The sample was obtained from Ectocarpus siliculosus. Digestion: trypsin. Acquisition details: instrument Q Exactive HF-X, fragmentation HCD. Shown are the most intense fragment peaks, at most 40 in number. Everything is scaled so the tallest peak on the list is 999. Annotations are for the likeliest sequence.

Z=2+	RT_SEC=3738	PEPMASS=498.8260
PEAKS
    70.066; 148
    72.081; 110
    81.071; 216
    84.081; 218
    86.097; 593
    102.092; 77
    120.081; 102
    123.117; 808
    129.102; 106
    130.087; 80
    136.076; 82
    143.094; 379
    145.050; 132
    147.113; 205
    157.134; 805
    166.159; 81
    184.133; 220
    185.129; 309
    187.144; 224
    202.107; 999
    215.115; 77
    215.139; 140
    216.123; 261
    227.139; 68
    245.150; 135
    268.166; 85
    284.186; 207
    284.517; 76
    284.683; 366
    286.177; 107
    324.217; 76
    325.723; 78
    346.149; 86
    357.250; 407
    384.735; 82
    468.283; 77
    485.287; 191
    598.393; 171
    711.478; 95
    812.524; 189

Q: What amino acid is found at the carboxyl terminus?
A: Lysine (K).

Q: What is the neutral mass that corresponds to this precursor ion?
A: Mass (neutral) 995.637 Da, computed as (m/z − 1.00728) × 2.

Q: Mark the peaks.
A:
- imm. P, 70.066
- imm. K-NH3, 84.081
- imm. L/I, 86.097
- y1-H2O+, 129.102
- y1-NH3+, 130.087
- y1+, 147.113
- a2+, 157.134
- b2+, 185.129
- b3-H2O+, 268.166
- b3+, 286.177
- y3+, 357.250
- y4-NH3+, 468.283
- y5+, 598.393
- y6+, 711.478
- y7+, 812.524

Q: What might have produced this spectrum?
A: ALTLLQPIK 0.99

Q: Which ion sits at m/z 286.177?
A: The identity of the m/z 286.177 peak is b3+: the first 3 residues (ALT), charge 1+.